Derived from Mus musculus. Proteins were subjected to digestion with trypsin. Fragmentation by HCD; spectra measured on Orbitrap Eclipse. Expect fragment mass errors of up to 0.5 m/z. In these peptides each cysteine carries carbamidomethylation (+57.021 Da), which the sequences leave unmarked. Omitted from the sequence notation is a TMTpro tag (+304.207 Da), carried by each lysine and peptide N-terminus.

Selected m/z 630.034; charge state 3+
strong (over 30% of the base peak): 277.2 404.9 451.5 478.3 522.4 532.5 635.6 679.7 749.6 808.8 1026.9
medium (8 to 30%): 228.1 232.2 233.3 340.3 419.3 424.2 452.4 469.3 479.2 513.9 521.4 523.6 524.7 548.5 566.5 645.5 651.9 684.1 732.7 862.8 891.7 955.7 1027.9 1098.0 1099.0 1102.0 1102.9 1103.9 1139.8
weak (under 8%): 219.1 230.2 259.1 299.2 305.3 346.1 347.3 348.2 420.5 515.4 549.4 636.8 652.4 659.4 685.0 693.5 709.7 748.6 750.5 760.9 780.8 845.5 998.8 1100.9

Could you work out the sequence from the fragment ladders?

The precursor sits at m/z 630.034 with charge 3+, so the neutral mass is 1887.080 Da.

y ladder (C-terminus first), start = water + proton (19.018):
y1 451.5: +432.5 = K(+304.21)
y2 522.4: +70.9 = A
y3 635.6: +113.2 = L/I
y4 749.6: +114.0 = N
y5 862.8: +113.2 = L/I
From the last y ion to the whole peptide (MH+): 1025.3 = a gap, not read here

b series, N-terminal end first, starting from the mass of a proton (1.007):
b1 419.3: +418.3 = N with the terminal +304.21
b2 532.5: +113.2 = L/I
b4 808.8: +276.3 = possibly E + F, or E + M(+15.99), or L/I + Y
b5 955.7: +146.9 = perhaps F, or M(+15.99)
b6 1026.9: +71.2 = A
b7 1139.8: +112.9 = L/I

From these steps alone: NL<gap 276.3><gap 146.9>ALNLAK. L = Leu or Ile.

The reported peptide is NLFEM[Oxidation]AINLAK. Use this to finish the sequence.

Gap 276.3 -> FE (276.111)
Gap 146.9 -> M[Oxidation] (147.035)
Whole peptide: calculated 1887.079 Da, measured 1887.080.

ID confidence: almost certain
Fragment assignments: {"b4(2+)": 404.9, "b1": 419.3, "b1 M+1": 420.5, "y1": 451.5, "y1 M+1": 452.4, "b5-H2O(2+)": 469.3, "b5(2+)": 478.3, "b6(2+)": 513.9, "b2-NH3": 515.4, "y2": 522.4, "y2 M+1": 523.6, "b2": 532.5, "y3": 635.6, "y3 M+1": 636.8, "b9(2+)": 684.1, "y4-NH3": 732.7, "y4": 749.6, "y4 M+1": 750.5, "b4": 808.8, "y5": 862.8, "b5": 955.7, "b6": 1026.9, "b6 M+1": 1027.9, "b7": 1139.8}